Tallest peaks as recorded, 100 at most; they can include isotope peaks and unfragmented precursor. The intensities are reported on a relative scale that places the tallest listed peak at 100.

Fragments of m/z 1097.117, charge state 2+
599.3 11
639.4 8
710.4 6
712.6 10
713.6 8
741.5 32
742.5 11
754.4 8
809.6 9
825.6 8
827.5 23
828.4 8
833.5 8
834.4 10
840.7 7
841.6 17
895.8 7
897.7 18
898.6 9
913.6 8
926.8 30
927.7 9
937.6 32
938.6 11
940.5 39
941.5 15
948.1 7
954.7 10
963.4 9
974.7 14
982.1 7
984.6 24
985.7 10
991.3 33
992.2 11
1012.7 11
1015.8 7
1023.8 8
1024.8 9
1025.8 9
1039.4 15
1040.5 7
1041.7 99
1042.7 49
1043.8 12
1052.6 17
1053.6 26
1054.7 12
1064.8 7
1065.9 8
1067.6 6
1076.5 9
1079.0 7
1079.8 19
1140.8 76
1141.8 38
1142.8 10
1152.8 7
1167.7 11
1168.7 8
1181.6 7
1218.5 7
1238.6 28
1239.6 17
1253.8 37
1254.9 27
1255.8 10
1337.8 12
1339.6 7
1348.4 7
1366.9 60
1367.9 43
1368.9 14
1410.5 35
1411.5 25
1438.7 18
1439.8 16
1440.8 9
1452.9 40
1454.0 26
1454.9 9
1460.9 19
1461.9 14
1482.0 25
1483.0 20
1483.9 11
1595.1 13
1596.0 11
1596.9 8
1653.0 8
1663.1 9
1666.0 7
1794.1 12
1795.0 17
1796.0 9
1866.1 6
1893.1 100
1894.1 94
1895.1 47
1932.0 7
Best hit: VIEGEALDLIVGSRPLMVPGK
Probability: 0.99
Formula: C98H169N25O29S | Calculated monoisotopic mass: 2192.2239 Da | Measured neutral mass: 2192.219 Da
Peaks accounted for: 1893.1 = b18, 1041.7 = y10, 1894.1 = b18 iso1, 1140.8 = y11, 1366.9 = y13, 1042.7 = y10 iso1, 1367.9 = y13 iso1, 1452.9 = b14, 940.5 = b9, 1141.8 = y11 iso1, 1253.8 = y12, 991.3 = y19 2+, 741.5 = y7, 926.8 = y18 2+, 1254.9 = y12 iso1, 1454.0 = b14 iso1, 1053.6 = b10, 1482.0 = y14, 984.6 = y9, 827.5 = b8, 1483.0 = y14 iso1, 897.7 = y8 or b17 2+, 1795.0 = y17, 941.5 = b9 iso1, 1595.1 = y15, 1794.1 = b17, 1054.7 = b10 iso1, 599.3 = b6, 1596.0 = y15 iso1, 742.5 = y7 iso1, 985.7 = y9 iso1, 712.6 = b7, 1796.0 = y17 iso1, 1663.1 = b16, 828.4 = b8 iso1, 833.5 = y16 2+, 1023.8 = y10-H2O, 982.1 = y19-H2O 2+, 1152.8 = b11, 1666.0 = y16

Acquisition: Sample conditions: medium: YCFA medium. The peptides come from proteins digested with trypsin. MS2 fragmentation method: CID. Fragment m/z values are accurate only to about 0.5.